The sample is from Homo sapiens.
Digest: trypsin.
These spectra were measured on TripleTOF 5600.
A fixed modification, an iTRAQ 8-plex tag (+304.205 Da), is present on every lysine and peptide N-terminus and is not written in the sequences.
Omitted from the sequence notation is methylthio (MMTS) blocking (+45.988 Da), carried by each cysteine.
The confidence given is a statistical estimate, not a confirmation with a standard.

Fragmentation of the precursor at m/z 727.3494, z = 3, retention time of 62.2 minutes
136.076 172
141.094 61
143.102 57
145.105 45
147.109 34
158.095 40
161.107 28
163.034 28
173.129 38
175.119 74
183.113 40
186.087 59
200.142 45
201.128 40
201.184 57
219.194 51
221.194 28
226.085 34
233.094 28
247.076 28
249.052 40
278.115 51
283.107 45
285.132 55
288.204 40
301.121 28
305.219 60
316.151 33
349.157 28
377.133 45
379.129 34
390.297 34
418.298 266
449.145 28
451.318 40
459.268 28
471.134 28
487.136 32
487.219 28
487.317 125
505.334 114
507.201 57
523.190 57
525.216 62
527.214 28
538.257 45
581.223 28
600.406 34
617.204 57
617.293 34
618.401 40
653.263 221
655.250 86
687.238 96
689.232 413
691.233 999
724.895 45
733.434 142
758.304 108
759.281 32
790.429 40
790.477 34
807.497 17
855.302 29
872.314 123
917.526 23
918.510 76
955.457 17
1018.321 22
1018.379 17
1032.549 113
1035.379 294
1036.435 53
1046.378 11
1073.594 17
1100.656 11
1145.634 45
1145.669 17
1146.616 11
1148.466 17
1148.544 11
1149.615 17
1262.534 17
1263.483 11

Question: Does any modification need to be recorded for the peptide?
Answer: Nope.

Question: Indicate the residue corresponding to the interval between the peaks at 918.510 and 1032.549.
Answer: Observed 114.039, residue mass 114.043, matched to asparagine (N).

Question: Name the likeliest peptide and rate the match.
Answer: LSLDGQNIYNACCTLR
Estimated probability: 0.99
Competing matches: none found

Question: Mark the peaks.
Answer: {"136.08": "imm Y", "158.10": "y1-NH3", "175.12": "y1", "288.20": "y2", "390.30": "a1", "418.30": "b1", "487.32": "b2-H2O", "505.33": "b2", "538.26": "y4", "600.41": "b3-H2O", "618.40": "b3", "687.24": "y5", "733.43": "b4", "855.30": "y7-NH3", "872.31": "y7", "918.51": "b6", "1018.38": "y8-NH3", "1032.55": "b7", "1035.38": "y8", "1145.63": "b8", "1148.47": "y9", "1262.53": "y10"}